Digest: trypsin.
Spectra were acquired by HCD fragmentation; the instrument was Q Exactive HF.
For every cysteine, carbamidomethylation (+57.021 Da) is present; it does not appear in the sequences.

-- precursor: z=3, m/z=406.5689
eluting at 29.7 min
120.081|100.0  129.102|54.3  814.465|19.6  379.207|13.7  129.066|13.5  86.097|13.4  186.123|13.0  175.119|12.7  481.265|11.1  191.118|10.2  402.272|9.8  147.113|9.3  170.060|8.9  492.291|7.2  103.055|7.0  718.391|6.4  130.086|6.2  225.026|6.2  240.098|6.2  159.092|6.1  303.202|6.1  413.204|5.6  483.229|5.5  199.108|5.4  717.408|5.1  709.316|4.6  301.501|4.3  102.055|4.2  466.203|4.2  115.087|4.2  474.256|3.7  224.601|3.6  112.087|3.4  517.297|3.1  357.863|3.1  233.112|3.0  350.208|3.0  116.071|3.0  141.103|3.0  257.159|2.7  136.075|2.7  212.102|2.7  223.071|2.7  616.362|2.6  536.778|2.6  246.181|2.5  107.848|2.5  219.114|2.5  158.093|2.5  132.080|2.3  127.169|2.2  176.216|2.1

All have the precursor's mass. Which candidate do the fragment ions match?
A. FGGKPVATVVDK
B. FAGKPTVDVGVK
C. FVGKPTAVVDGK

Answer: B

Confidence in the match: confident
Peak assignments:
- 147.113: y(1)
- 246.181: y(2)
- 303.202: y(3)
- 402.272: y(4)
- 517.297: y(5)
- 616.362: y(6)
- 717.408: y(7)
- 814.465: y(8)
- 219.114: b(2)
- 129.102: y(1)-H2O
- 130.086: y(1)-NH3
- 350.208: y(7)-H2O 2+
- 191.118: a(2)
- 129.066: AG internal
- 186.123: GK internal
- 199.108: PT internal
- 257.159: AGK internal
- 413.204: PTVD internal
- 120.081: Imm-F